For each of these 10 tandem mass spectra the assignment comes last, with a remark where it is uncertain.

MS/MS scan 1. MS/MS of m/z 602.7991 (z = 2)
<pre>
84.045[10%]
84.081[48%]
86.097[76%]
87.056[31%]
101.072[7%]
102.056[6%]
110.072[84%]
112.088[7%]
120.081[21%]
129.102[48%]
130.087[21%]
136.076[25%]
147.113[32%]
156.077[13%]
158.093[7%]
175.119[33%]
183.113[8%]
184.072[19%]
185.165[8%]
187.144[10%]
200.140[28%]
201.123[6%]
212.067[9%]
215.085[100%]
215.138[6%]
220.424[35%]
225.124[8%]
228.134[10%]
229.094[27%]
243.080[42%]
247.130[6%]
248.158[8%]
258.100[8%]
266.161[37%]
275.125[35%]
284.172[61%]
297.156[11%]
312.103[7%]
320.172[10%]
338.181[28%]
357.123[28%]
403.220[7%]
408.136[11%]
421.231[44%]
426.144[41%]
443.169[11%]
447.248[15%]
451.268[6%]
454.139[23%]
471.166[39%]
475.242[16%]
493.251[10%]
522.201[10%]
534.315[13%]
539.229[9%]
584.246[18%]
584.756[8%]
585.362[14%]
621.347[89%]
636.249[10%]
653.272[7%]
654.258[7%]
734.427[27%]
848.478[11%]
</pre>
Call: C(pyrocam)VNNISIHHK - moderate, 75%
Labelled peaks:
  147.113 y1
  284.172 y2
  421.231 y3
  534.315 y4
  621.347 y5
  734.427 y6
  848.478 y7
  243.080 b2
  357.123 b3
  471.166 b4
  584.246 b5
  129.102 y1-H2O
  130.087 y1-NH3
  266.161 y2-H2O
  403.220 y3-H2O
  454.139 b4-NH3
  653.272 b6-H2O
  654.258 b6-NH3
  215.085 a2
  443.169 a4
  183.113 int(IS-H2O)
  200.140 int(NI-CO)
  201.123 int(IS)
  228.134 int(NI)
  229.094 int(NN)
  247.130 int(HH-CO)
  275.125 int(HH)
  320.172 int(SIH-H2O)
  338.181 int(SIH)
  451.268 int(ISIH)
  475.242 int(SIHH)
  84.081 imm. K-NH3
  86.097 imm. L/I
  87.056 imm. N
  110.072 imm. H

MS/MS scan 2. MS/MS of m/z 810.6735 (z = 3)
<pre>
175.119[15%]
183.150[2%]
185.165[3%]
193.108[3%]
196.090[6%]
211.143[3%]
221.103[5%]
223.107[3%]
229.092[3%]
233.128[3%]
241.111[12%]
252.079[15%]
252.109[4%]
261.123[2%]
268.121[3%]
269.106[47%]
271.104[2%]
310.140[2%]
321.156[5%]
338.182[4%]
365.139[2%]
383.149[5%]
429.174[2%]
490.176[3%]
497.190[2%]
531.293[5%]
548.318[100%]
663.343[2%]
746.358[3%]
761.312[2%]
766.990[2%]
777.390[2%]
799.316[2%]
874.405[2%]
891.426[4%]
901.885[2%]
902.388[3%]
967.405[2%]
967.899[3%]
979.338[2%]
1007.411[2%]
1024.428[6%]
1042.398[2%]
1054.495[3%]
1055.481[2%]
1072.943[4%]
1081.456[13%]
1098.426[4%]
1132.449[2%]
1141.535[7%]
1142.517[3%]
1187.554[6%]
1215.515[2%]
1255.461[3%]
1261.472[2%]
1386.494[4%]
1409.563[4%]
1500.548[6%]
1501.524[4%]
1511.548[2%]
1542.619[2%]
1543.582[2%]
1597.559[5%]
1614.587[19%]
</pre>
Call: unidentified

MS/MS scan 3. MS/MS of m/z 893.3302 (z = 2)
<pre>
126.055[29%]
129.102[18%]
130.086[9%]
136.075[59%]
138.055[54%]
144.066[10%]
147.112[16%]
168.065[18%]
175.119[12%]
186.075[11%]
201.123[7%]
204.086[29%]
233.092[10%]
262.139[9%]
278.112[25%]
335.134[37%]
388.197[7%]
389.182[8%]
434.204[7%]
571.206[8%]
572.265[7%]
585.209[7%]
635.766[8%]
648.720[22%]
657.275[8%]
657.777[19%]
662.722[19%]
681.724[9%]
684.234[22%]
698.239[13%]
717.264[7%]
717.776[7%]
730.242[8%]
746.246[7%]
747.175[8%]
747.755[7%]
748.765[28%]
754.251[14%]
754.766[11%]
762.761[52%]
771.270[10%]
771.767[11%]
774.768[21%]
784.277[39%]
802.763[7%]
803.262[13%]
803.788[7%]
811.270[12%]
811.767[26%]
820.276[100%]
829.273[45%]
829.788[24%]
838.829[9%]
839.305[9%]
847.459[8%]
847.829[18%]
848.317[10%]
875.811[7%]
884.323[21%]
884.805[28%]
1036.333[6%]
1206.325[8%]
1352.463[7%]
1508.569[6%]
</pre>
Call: YNGVFQEC(cam)C(cam)QAEDK + a calcium ion in place of two protons (+37.947 Da) (site open) - low, 40%
Labelled peaks:
  147.112 y1
  262.139 y2
  1352.463 y10
  1508.569 y12
  754.766 y12++
  278.112 b2
  335.134 b3
  434.204 b4
  1036.333 b8
  129.102 y1-H2O
  130.086 y1-NH3
  572.265 y5-H2O
  717.264 y11-H2O++
  884.323 prec-H2O++
  884.805 prec-NH3++
  136.075 imm. Y

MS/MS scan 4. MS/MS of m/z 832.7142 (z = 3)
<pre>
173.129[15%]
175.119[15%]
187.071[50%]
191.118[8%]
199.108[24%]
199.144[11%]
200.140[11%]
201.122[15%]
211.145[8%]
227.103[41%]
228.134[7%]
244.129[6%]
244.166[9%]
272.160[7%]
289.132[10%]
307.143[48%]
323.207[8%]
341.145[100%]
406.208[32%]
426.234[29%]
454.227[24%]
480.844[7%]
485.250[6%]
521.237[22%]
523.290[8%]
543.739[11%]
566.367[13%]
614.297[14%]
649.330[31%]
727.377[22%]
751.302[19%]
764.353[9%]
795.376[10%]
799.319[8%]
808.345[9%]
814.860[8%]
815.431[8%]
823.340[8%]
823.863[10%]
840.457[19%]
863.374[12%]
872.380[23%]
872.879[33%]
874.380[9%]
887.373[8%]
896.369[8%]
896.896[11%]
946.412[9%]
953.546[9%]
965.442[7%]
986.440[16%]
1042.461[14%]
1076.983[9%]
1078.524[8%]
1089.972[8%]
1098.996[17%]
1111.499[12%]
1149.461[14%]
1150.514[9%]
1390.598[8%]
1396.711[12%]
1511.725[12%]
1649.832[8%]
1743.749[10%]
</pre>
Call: DAIPENLPPLTADFAEDKDVC(cam)K with a calcium ion in place of two protons (+37.947 Da); the site is not settled - low, 40%
Labelled peaks:
  307.143 y2
  406.208 y3
  521.237 y4
  649.330 y5
  764.353 y6
  1149.461 y9
  823.863 y14++
  1743.749 y15
  872.380 y15++
  1098.996 y19++
  187.071 b2
  289.132 y2-H2O
  863.374 y15-H2O++
  1089.972 y19-H2O++
  272.160 a3
  341.145 int(PEN)
  454.227 int(IPEN)
  872.879 y15++ iso1

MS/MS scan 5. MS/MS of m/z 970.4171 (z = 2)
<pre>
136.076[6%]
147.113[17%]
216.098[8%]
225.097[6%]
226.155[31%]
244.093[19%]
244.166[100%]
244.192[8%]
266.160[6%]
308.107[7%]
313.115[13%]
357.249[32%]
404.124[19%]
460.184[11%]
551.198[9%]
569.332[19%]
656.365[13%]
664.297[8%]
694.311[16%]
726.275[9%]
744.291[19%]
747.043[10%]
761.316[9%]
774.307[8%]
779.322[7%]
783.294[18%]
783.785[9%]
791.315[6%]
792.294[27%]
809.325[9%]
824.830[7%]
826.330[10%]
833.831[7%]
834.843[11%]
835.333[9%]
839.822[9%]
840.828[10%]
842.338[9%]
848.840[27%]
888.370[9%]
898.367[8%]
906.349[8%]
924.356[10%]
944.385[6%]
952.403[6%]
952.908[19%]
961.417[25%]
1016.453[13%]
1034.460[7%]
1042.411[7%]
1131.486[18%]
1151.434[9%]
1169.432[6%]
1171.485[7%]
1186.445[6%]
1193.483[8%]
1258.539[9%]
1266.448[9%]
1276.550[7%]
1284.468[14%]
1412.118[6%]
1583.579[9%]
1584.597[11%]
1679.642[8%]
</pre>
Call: NEC(cam)FLSHKDDSPDLPK with a potassium ion in place of a proton (+37.956 Da); the site is not settled - high, 90%
Labelled peaks:
  147.113 y1
  244.166 y2
  357.249 y3
  569.332 y5
  656.365 y6
  924.356 y8
  1276.550 y11
  244.093 b2
  404.124 b3
  551.198 b4
  888.370 b7
  1016.453 b8
  1131.486 b9
  1284.468 b10
  1583.579 b13
  792.294 b13++
  848.840 b14++
  226.155 y2-H2O
  906.349 y8-H2O
  1034.460 y9-H2O
  1258.539 y11-H2O
  1266.448 b10-H2O
  726.275 b12-NH3++
  783.294 b13-H2O++
  783.785 b13-NH3++
  1679.642 b14-NH3
  839.822 b14-H2O++
  216.098 a2
  961.417 prec-H2O++
  225.097 int(SH)
  266.160 int(HK)
  308.107 int(C(cam)F)

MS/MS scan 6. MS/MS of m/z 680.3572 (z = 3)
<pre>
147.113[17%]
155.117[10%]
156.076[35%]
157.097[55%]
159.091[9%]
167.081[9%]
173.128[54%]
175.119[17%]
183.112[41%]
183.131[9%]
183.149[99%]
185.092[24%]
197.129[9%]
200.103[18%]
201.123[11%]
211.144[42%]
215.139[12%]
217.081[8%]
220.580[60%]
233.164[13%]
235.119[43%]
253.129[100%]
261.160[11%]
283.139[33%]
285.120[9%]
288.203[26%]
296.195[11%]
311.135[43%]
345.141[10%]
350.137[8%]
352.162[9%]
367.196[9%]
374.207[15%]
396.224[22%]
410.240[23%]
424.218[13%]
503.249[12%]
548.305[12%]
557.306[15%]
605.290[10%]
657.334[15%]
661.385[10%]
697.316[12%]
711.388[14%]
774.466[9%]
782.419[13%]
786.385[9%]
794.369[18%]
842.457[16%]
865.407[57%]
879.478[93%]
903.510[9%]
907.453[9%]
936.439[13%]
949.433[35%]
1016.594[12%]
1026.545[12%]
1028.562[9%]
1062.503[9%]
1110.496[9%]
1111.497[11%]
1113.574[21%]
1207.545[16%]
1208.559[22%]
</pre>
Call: (+26)-VGLNFSPGQSFPASQAHLR - high, 85%
Labelled peaks:
  175.119 y1
  288.203 y2
  711.388 y6
  782.419 y7
  879.478 y8
  1026.545 y9
  1113.574 y10
  183.112 b2
  296.195 b3
  410.240 b4
  557.306 b5
  155.117 a2
  283.139 int(PGQ)

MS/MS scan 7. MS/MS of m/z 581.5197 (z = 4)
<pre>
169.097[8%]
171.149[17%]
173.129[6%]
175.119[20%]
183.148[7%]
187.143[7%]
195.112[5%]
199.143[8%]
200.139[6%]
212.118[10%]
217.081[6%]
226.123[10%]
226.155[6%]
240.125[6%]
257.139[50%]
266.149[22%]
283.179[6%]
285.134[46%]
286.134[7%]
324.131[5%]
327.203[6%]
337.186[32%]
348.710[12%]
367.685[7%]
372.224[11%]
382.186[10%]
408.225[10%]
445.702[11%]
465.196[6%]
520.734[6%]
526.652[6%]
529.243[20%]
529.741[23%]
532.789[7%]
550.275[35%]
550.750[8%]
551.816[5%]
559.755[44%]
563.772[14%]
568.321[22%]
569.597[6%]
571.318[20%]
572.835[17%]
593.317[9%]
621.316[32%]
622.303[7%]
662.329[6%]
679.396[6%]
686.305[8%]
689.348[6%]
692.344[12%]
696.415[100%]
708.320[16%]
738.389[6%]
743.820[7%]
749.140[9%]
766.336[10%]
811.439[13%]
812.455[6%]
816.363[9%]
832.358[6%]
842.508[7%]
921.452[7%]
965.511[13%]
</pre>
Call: HFPPAAATDTAADAHDPARPGAK + a calcium ion in place of two protons (+37.947 Da) (site open) - low, 40%
Labelled peaks:
  372.224 y4
  696.415 y7
  348.710 y7++
  529.243 y10++
  708.320 y14++
  816.363 y16++
  285.134 b2
  382.186 b3
  240.125 b4++
  550.275 b5
  621.316 b6
  692.344 b7
  200.139 y2-H2O
  679.396 y7-NH3
  832.358 y8-NH3
  520.734 y10-NH3++
  257.139 a2
  593.317 a6
  169.097 int(PA)
  195.112 int(PP)
  217.081 int(TD)
  266.149 int(PPA)
  324.131 int(DAH)
  337.186 int(PPAA)
  408.225 int(PPAAA)
  529.741 y10++ iso1

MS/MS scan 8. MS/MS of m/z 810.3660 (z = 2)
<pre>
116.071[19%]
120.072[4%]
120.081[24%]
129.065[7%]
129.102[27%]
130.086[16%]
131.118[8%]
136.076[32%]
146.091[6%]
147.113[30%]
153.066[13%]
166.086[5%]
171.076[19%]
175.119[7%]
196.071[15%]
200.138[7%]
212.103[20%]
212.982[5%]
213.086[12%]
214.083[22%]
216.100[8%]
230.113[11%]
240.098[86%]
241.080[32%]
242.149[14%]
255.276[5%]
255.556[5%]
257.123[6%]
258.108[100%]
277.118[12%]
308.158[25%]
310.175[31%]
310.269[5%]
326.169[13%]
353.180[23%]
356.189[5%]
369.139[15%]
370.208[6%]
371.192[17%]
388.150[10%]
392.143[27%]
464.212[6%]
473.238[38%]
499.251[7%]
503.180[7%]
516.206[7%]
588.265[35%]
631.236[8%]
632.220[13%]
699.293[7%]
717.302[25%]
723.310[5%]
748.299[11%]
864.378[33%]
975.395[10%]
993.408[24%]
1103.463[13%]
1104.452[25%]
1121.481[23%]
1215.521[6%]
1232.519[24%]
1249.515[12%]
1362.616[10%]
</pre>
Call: (ac)-TNLQQEFEDYYK - high, 85%
Labelled peaks:
  147.113 y1
  310.175 y2
  473.238 y3
  588.265 y4
  717.302 y5
  864.378 y6
  993.408 y7
  1121.481 y8
  1362.616 y10
  258.108 b2
  371.192 b3
  499.251 b4
  129.102 y1-H2O
  130.086 y1-NH3
  699.293 y5-H2O
  975.395 y7-H2O
  1103.463 y8-H2O
  1104.452 y8-NH3
  1232.519 y9-NH3
  240.098 b2-H2O
  241.080 b2-NH3
  353.180 b3-H2O
  116.071 a1
  230.113 a2
  242.149 int(LQ)
  257.123 int(QQ)
  277.118 int(EF)
  356.189 int(NLQ)
  370.208 int(LQQ)
  392.143 int(FED)
  120.081 imm. F
  136.076 imm. Y

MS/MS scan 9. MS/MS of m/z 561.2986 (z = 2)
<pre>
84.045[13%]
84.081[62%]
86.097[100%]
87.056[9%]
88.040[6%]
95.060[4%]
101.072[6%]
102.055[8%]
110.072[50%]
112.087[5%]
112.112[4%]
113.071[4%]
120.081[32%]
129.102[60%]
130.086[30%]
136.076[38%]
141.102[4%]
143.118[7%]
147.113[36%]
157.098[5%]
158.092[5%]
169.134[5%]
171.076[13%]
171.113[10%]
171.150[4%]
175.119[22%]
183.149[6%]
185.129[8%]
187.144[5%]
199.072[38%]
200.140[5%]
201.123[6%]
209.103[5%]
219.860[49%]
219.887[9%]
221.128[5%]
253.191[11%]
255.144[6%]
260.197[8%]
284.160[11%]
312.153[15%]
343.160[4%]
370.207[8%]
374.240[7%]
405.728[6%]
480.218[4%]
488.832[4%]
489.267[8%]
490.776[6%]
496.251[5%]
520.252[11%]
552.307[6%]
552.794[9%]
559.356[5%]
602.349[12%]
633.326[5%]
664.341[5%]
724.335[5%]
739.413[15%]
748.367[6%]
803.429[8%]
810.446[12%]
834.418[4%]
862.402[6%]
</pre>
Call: (+26)-LHENIDNLK - very low, 30% / NEYILNDIK - very low, 30% / NYNKDINLK - very low, 25%
The evidence is split between these peptides.
Labelled peaks (top candidate):
  147.113 y1
  260.197 y2
  374.240 y3
  489.267 y4
  602.349 y5
  520.252 b4
  748.367 b6
  862.402 b7
  129.102 y1-H2O
  130.086 y1-NH3
  112.112 a1
  552.794 prec-NH3++
  343.160 int(NID)
  84.045 imm. E-H2O
  84.081 imm. K-NH3
  86.097 imm. L/I
  87.056 imm. N
  88.040 imm. D
  102.055 imm. E
  110.072 imm. H

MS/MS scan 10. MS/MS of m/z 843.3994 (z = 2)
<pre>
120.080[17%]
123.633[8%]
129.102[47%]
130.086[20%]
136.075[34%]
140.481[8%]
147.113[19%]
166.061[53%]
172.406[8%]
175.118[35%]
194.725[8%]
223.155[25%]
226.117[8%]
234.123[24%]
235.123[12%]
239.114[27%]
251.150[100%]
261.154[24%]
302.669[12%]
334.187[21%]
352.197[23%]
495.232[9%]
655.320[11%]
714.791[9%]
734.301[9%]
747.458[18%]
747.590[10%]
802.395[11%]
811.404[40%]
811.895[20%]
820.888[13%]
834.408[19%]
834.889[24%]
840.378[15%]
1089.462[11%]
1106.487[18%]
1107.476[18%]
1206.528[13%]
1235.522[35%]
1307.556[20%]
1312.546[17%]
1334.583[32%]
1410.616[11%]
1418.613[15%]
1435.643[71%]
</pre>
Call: IHTVEHEWEELNK with a sodium ion in place of a proton (+21.982 Da) (unlocalised) - high, 90%
Labelled peaks:
  147.113 y1
  261.154 y2
  840.378 y6
  1106.487 y8
  1235.522 y9
  1334.583 y10
  1435.643 y11
  251.150 b2
  352.197 b3
  1312.546 b10
  129.102 y1-H2O
  130.086 y1-NH3
  1089.462 y8-NH3
  1418.613 y11-NH3
  334.187 b3-H2O
  223.155 a2
  834.408 prec-H2O++
  834.889 prec-NH3++
  239.114 int(HT)

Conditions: Organism of origin: Plasmodium falciparum 3D7. The study identifies interaction partners of Plasmodium falciparum Cullin-2 by anti-HA immunoprecipitation and mass spectrometry. Parasites expressing HA-tagged Cullin-2 (cDDHA knock-in, kept on trimethoprim) were compared with wild-type parasite control immunoprecipitates in three experiments. Recorded for this sample: material: asexual blood-stage parasites (saponin-isolated); genotype: PfCullin-2-cDDHA knock-in (HA-tagged); treatment: bait PfCullin-2-HA; extract: anti-HA immunoprecipitate. Protease for the digest: trypsin. For these measurements the instrument was Q Exactive HF and fragmentation was done by HCD.